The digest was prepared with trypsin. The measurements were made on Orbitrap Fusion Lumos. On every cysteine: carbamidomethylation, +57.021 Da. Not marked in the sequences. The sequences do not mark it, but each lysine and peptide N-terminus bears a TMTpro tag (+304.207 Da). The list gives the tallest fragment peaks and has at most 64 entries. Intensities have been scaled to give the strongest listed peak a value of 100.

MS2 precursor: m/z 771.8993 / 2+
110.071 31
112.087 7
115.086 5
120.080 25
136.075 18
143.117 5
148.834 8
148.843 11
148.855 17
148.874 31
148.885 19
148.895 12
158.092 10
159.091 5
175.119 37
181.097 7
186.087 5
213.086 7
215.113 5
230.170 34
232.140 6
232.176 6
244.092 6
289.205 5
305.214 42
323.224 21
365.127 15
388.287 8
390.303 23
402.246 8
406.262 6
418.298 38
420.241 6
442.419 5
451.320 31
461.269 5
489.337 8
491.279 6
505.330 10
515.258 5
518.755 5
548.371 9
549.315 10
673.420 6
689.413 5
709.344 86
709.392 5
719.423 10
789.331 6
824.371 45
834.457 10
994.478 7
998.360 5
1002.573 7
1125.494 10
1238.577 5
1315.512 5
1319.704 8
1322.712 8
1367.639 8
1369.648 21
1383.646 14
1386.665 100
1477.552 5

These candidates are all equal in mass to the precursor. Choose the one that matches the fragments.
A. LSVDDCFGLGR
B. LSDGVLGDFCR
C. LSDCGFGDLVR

Choice A, LSVDDCFGLGR. Matched b and y fragment ions: 12 for A, 4 for B and 4 for C.

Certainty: 99%
Annotated peaks:
imm R-NH3 112.087
imm F 120.080
y1-NH3 158.092
y1 175.119
y2-NH3 215.113
y2 232.140
intact tag 305.214
internal CFG 365.127
a1 390.303
y4 402.246
b1 418.298
b2 505.330
y5 549.315
y6 709.344
b4 719.423
y7 824.371
b5 834.457
b6 994.478
y10 1125.494